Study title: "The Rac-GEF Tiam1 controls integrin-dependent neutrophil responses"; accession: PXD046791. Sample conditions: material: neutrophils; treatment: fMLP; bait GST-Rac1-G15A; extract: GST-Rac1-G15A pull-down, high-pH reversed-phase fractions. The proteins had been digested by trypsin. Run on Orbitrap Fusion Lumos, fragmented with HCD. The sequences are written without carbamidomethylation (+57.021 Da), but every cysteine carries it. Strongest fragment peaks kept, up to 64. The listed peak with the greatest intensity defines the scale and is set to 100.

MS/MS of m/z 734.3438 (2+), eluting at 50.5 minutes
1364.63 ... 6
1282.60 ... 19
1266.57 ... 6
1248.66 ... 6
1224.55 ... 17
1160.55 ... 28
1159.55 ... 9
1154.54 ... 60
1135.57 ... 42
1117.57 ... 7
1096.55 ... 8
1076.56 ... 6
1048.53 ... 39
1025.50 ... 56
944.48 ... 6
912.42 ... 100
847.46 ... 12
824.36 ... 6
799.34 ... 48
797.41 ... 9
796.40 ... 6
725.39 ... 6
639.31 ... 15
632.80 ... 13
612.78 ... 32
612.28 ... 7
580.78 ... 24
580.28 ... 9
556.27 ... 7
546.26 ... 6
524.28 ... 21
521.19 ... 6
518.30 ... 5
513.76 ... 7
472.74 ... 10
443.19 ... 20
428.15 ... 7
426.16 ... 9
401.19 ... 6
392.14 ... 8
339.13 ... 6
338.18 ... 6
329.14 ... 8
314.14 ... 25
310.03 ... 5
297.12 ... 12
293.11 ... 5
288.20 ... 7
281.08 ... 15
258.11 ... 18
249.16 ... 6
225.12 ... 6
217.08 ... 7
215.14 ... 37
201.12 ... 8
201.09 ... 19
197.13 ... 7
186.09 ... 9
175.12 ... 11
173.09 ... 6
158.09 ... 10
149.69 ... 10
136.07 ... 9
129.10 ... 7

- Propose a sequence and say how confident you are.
  1) NAQEILCDSVYR 99%

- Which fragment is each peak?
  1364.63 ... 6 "unassigned"
1282.60 ... 19 "y10"
1266.57 ... 6 "unassigned"
1248.66 ... 6 "unassigned"
1224.55 ... 17 "unassigned"
1160.55 ... 28 "unassigned"
1159.55 ... 9 "unassigned"
1154.54 ... 60 "y9"
1135.57 ... 42 "unassigned"
1117.57 ... 7 "unassigned"
1096.55 ... 8 "unassigned"
1076.56 ... 6 "unassigned"
1048.53 ... 39 "unassigned"
1025.50 ... 56 "y8"
944.48 ... 6 "unassigned"
912.42 ... 100 "y7"
847.46 ... 12 "unassigned"
824.36 ... 6 "unassigned"
799.34 ... 48 "y6"
797.41 ... 9 "unassigned"
796.40 ... 6 "unassigned"
725.39 ... 6 "unassigned"
639.31 ... 15 "y5"
632.80 ... 13 "y10-H2O²⁺"
612.78 ... 32 "unassigned"
612.28 ... 7 "unassigned"
580.78 ... 24 "unassigned"
580.28 ... 9 "unassigned"
556.27 ... 7 "b5"
546.26 ... 6 "unassigned"
524.28 ... 21 "y4"
521.19 ... 6 "unassigned"
518.30 ... 5 "unassigned"
513.76 ... 7 "unassigned"
472.74 ... 10 "unassigned"
443.19 ... 20 "b4"
428.15 ... 7 "unassigned"
426.16 ... 9 "b4-NH3"
401.19 ... 6 "unassigned"
392.14 ... 8 "unassigned"
339.13 ... 6 "unassigned"
338.18 ... 6 "y2"
329.14 ... 8 "int AQE"
314.14 ... 25 "b3"
310.03 ... 5 "unassigned"
297.12 ... 12 "b3-NH3"
293.11 ... 5 "unassigned"
288.20 ... 7 "unassigned"
281.08 ... 15 "unassigned"
258.11 ... 18 "int QE"
249.16 ... 6 "unassigned"
225.12 ... 6 "unassigned"
217.08 ... 7 "unassigned"
215.14 ... 37 "unassigned"
201.12 ... 8 "unassigned"
201.09 ... 19 "unassigned"
197.13 ... 7 "unassigned"
186.09 ... 9 "b2"
175.12 ... 11 "y1"
173.09 ... 6 "unassigned"
158.09 ... 10 "a2"
149.69 ... 10 "unassigned"
136.07 ... 9 "imm(Y)"
129.10 ... 7 "unassigned"

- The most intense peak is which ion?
  m/z 912.42 is labelled y7, which refers to the last 7 residues (LCDSVYR), charge 1+.

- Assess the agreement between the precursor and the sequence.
  The theoretical m/z is 734.3485, which gives an error of -6.4 ppm.

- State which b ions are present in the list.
  b2, b3, b4 and b5.